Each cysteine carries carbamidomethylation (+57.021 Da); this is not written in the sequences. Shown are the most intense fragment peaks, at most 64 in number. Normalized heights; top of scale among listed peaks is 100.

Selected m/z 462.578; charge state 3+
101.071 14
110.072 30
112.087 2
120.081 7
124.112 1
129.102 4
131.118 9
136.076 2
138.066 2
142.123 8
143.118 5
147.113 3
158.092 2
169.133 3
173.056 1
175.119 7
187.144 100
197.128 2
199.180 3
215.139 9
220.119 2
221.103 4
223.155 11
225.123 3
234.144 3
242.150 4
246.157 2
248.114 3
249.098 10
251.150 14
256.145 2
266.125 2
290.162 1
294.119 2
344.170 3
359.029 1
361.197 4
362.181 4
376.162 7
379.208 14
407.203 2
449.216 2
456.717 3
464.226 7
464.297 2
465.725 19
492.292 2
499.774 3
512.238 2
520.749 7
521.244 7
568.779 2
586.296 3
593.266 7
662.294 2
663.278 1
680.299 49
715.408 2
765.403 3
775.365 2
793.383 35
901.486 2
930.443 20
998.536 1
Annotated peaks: y1 +R at 175.119, y3 +AW[+31.9898] at 464.226, y4 +E at 593.266, y5 +S at 680.299, y6 +L at 793.383, y7 +H at 930.443, y7^2 at 465.725, y9^2 +LQ at 586.296, b2 +TI at 215.139, y1-NH3 at 158.092, y2-NH3 at 376.162, y5-H2O at 662.294, y5-NH3 at 663.278, y6-H2O at 775.365, y7-H2O^2 at 456.717, y8-H2O^2 at 520.749, y8-NH3^2 at 521.244, b2-H2O at 197.128, a2 at 187.144, HL-CO internal at 223.155, LQ internal at 242.150, HL internal at 251.150, QH internal at 266.125, LQH internal at 379.208, ILQH internal at 492.292, Imm-Q at 101.071, Imm-H at 110.072, Imm-R-NH3 at 112.087
Best match: TILQHLSEAW[+31.9898]R
Confidence: more likely than not, 70%
Close rivals: other (less likely, 30%)
Measured neutral mass: 1384.712 Da

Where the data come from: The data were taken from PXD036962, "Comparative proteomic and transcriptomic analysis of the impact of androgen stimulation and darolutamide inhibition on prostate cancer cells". Sample organism: Homo sapiens. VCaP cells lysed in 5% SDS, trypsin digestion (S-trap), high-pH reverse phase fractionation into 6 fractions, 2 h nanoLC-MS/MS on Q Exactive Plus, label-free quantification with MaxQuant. Protein digestion was performed with trypsin. Fragmentation: HCD; instrument: Q Exactive Plus.